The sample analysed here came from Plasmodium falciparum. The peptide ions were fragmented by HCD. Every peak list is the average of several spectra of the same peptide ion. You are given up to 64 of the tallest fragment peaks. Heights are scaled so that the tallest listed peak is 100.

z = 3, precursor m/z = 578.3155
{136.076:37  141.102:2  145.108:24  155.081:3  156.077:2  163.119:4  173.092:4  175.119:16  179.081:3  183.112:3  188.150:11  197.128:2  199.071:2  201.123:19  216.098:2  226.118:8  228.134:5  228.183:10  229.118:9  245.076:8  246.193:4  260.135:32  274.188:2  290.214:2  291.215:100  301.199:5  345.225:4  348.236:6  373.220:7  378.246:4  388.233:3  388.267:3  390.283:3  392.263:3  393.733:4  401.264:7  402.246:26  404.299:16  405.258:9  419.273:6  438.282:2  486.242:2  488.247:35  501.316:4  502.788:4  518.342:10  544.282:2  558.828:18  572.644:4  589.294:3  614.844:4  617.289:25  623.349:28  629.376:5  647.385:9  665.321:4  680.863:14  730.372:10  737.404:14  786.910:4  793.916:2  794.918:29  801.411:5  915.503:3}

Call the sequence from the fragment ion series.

The precursor is at m/z 578.3155, its charge is 3+, and its neutral mass is 1731.925 Da.

Reading from the C-terminal end, the y series starts at water plus a proton (19.018):
y1 291.215: +272.197 = K(+144.10)
y2 404.299: +113.084 = L/I
y3 518.342: +114.043 = N
y4 647.385: +129.043 = E
MH+ - last y ion: 1085.55 = an unread stretch

b fragments, read from the N-terminus, starting with one proton (1.007):
b1 260.135: +259.128 = D with the terminal +144.10
b2 373.220: +113.085 = L/I
b3 488.247: +115.027 = D
b4 617.289: +129.042 = E
b5 730.372: +113.083 = L/I
b6 801.411: +71.039 = A

Given the precursor mass, the b ion at 801.411 and the y ion at 647.385 break bonds that are 285.14 apart: a gap that could be E + R, or V + W

That gives (+144.10)-DLDELA(285.14 Da)ENLK(+144.10); these steps do not settle the rest. Each L may be isoleucine.

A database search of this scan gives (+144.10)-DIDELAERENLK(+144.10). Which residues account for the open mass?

ER weighs 285.144, for the gap of 285.14.
Whole peptide: calculated 1731.925 Da, measured 1731.925.

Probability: 99%
Fragment annotation: whole tag 145.11; int ID-CO 201.12; int NL 228.13; int ID 229.12; int DE 245.08; b1 260.14; y1-NH3 274.19; y1 291.22; a2 345.23; b2 373.22; y5-NH3²⁺ 393.73; y5²⁺ 402.25; y2 404.30; b3 488.25; y3-NH3 501.32; y3 518.34; y8²⁺ 558.83; precursor-NH3³⁺ 572.64; a4 589.29; b4 617.29; y9²⁺ 623.35; y4-H2O 629.38; y4 647.39; b10²⁺ 665.32; y10²⁺ 680.86; b5 730.37; y11²⁺ 737.40; b6 801.41; y6-NH3 915.50